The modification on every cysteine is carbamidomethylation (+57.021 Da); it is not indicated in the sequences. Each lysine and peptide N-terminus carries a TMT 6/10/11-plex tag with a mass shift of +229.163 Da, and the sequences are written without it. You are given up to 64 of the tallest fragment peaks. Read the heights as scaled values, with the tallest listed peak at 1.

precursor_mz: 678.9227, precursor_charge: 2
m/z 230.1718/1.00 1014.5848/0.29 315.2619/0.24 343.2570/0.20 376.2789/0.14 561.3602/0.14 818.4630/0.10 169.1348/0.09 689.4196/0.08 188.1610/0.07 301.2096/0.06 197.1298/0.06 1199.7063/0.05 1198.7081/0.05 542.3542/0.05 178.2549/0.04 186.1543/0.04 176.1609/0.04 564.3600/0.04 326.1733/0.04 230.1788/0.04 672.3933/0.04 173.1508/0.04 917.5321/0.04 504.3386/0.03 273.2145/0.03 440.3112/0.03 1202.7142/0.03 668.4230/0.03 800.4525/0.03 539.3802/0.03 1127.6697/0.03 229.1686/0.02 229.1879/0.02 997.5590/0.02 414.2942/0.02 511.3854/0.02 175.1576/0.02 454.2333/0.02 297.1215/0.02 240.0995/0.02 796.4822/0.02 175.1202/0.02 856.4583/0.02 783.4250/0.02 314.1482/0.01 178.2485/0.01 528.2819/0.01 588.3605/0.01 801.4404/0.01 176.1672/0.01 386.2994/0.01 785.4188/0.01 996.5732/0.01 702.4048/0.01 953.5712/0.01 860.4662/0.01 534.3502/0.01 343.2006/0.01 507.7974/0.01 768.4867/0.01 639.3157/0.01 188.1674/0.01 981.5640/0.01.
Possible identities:
#1 LPVEQGQK | near certain
Modifications: only the fixed ones
Calculated mass: 1355.8178 Da
Error: +9.6 ppm
Bond coverage: 7 of 7
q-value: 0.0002
From protein: histidine kinase (Dhaf_1006, B8FYH9)
Location: 246-253
Protein's organism: Desulfitobacterium hafniense
Observed mass: 1355.831 Da
Interpreted peaks: 169.1348 int(PV-CO); 197.1298 int(PV); 230.1718 tag ion; 314.1482 int(QGQ); 315.2619 a1; 326.1733 int(PVE); 343.2570 b1; 376.2789 y1; 440.3112 b2; 454.2333 int(PVEQ); 504.3386 y2; 507.7974 y7++; 511.3854 a3; 539.3802 b3; 561.3602 y3; 639.3157 int(PVEQGQ); 668.4230 b4; 672.3933 y4-NH3; 689.4196 y4; 768.4867 a5; 796.4822 b5; 800.4525 y5-H2O; 801.4404 y5-NH3; 818.4630 y5; 917.5321 y6; 953.5712 a7; 981.5640 b7; 996.5732 y7-H2O; 997.5590 y7-NH3; 1014.5848 y7

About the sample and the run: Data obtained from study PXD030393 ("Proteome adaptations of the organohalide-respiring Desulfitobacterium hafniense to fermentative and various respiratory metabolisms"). The material is from Desulfitobacterium hafniense DCB-2. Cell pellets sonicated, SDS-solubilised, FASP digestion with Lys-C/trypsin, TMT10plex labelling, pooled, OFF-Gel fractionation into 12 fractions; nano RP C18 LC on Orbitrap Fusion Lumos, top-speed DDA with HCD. Recorded for this sample: strain: DCB-2; material: cells; extract: OFF-Gel peptide fraction; fraction: 07. Peptides were generated by digestion with trypsin. Data were collected with HCD fragmentation on Orbitrap Fusion Lumos.